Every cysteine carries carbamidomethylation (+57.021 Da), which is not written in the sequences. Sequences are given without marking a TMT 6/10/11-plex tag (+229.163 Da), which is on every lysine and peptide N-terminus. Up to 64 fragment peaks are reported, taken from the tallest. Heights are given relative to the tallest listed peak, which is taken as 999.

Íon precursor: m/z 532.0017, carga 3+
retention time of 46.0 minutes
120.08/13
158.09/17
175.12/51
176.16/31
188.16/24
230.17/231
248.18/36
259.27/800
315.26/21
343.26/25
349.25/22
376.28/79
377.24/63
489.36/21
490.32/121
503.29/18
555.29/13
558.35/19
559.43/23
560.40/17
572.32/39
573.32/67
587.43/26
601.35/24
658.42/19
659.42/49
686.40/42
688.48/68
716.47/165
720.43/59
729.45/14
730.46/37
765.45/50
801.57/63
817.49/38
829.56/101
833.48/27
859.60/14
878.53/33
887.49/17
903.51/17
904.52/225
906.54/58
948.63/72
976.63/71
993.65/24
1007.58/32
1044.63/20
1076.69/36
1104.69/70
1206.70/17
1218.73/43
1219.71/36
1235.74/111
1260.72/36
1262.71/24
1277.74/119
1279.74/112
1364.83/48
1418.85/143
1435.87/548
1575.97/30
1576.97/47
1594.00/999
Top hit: KELFQNK - 0.99
Theoretical neutral mass: 1592.9859 Da | Error: -1.6 ppm | Protein: 1-acyl-sn-glycerol-3-phosphate acyltransferase (plsC, O07584) | Position in protein: 63-69 | Order not shown by the fragments: none
Labelled peaks: immonium F at 120.08; intact tag at 230.17; y1+ at 376.28; y2+ at 490.32; a1+ at 559.43; b1+ at 587.43; y3-NH3+ at 601.35; a2+ at 688.48; b2+ at 716.47; y4+ at 765.45; a3+ at 801.57; b3+ at 829.56; y5+ at 878.53; a4+ at 948.63; b4+ at 976.63; y6+ at 1007.58; a5+ at 1076.69; b5+ at 1104.69; b6+ at 1218.73; precursor+ at 1594.00

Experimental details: The origin of the sample is Bacillus subtilis PY79. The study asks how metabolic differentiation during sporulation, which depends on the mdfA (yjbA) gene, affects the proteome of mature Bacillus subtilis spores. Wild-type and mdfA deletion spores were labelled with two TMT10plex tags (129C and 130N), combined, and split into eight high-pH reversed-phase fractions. Sample conditions: strain: PY79; material: mature spores; extract: high pH reversed-phase peptide fraction; fraction: 7. Digest: trypsin. Instrument = Orbitrap Fusion.